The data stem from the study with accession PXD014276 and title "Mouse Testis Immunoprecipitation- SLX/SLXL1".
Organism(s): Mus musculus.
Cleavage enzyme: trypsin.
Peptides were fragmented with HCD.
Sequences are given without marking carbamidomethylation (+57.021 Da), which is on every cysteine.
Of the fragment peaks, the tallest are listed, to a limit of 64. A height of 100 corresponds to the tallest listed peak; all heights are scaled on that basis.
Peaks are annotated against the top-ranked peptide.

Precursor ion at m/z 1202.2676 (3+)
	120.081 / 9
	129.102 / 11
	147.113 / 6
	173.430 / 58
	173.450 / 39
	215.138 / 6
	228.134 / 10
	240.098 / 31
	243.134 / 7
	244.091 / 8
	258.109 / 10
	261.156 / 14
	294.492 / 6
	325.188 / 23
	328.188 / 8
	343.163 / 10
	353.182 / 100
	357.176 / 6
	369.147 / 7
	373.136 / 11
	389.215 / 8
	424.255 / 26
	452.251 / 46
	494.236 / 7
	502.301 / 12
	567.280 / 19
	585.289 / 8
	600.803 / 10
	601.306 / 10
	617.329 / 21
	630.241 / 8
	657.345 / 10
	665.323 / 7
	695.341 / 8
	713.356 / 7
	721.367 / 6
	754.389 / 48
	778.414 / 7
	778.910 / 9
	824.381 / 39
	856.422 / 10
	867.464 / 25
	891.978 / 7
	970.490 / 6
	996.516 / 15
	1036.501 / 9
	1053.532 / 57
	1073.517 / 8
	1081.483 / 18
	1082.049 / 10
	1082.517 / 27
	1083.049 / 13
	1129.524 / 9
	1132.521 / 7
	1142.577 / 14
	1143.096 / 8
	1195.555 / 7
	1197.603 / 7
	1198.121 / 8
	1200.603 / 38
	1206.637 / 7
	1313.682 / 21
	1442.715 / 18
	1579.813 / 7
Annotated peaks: y1 +K at 147.113, y2 +N at 261.156, y3 +Q at 389.215, y4 +L at 502.301, y5 +D at 617.329, y6 +H at 754.389, y7 +I at 867.464, y8 +E at 996.516, y9 +G at 1053.532, y10 +F at 1200.603, y10(2+) at 600.803, y11 +L at 1313.682, y11(2+) at 657.345, y12 +E at 1442.715, y13(2+) +L at 778.414, y15(2+) +LN at 891.978, b2 +[Gln->pyro-Glu]-QQ at 240.098, b3 +L at 353.182, b4 +V at 452.251, b5 +D at 567.280, b6 +Q at 695.341, b7 +E at 824.381, b9 +QE at 1081.483, b18(2+) at 1082.049, y1-H2O at 129.102, y9-NH3 at 1036.501, y12-NH3(2+) at 713.356, y20-NH3(2+) at 1197.603, b18-NH3(2+) at 1073.517, a3 at 325.188, a4 at 424.255, int(EL-CO) at 215.138, int(LN) at 228.134, int(EL) at 243.134, int(QE) at 258.109, int(LVD) at 328.188, int(VDQ) at 343.163, int(QDL) at 357.176, int(DQE) at 373.136, int(HDLQ) at 494.236, imm(F) at 120.081, y10(2+) 13C at 601.306, y13(2+) 13C at 778.910
Candidates, best first:
- [Gln->pyro-Glu]-QQLVDQEQELQKEQDLNLELFGEIHDLQNK	confident
Molecular formula: C156H246N42O56
Theoretical neutral mass: 3603.7693 Da
Share of listed intensity explained: 74%
Bonds covered: 21 of 29
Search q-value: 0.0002
Source protein: CDK5 regulatory subunit-associated protein 2 (Cdk5rap2, Q8K389)
Location: 1209-1238
Observed mass: 3603.781 Da